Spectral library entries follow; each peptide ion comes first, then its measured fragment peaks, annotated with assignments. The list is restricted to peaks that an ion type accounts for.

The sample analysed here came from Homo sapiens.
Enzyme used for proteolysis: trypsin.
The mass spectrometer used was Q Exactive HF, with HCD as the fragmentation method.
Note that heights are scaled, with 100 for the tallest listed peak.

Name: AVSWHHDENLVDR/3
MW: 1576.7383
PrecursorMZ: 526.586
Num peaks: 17
110.072 100 immonium H
143.119 80 a2
158.093 15 y1-17
171.113 31 b2
175.120 78 y1
240.136 8 b3-18
258.145 20 b3
290.148 8 y2
389.211 10 y3
411.176 13 internal SWH
499.240 17 y8^2+
567.767 33 y9^2+
616.330 9 y5
704.325 25 y11^2+
745.371 30 y6
860.406 21 y7
997.468 35 y8
Estimated confidence: near certain

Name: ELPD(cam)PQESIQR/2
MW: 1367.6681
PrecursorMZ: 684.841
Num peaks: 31
158.093 1 y1-17
175.119 11 y1
201.124 2 internal SI
214.155 7 internal IQ-28
215.139 36 a2
225.123 2 b2-18
242.152 4 internal IQ
243.135 5 b2
270.109 53 internal PD(cam)
303.177 4 y2
355.159 2 internal PQE
371.696 1 y6-18^2+
416.263 2 y3
420.226 2 y7-18^2+
420.715 2 y7-17^2+
429.228 19 y7^2+
495.221 2 internal PD(cam)PQ
503.297 10 y4
515.249 7 y8^2+
563.777 24 y9^2+
620.313 2 y10^2+
624.262 2 internal PD(cam)PQE
632.336 9 y5
743.373 2 y6-17
760.397 7 y6
840.425 4 y7-17
857.449 100 y7
1012.463 1 y8-17
1029.495 15 y8
1109.533 1 y9-17
1126.551 46 y9
Estimated confidence: very likely

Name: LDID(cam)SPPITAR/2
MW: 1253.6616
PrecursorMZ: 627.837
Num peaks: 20
158.093 6 y1-17
175.119 28 y1
201.124 31 a2
229.118 33 b2
246.158 6 y2
327.702 14 y6^2+
342.203 7 b3
347.206 6 y3
373.172 6 internal ID(cam)S
401.167 14 internal DID(cam)
488.199 8 internal DID(cam)S
514.255 7 b4
557.341 23 y5
637.364 7 y6-17
654.393 100 y6
741.426 91 y7
895.456 8 y8-18
913.476 96 y8
1026.563 18 y9
1141.584 14 y10
Estimated confidence: very likely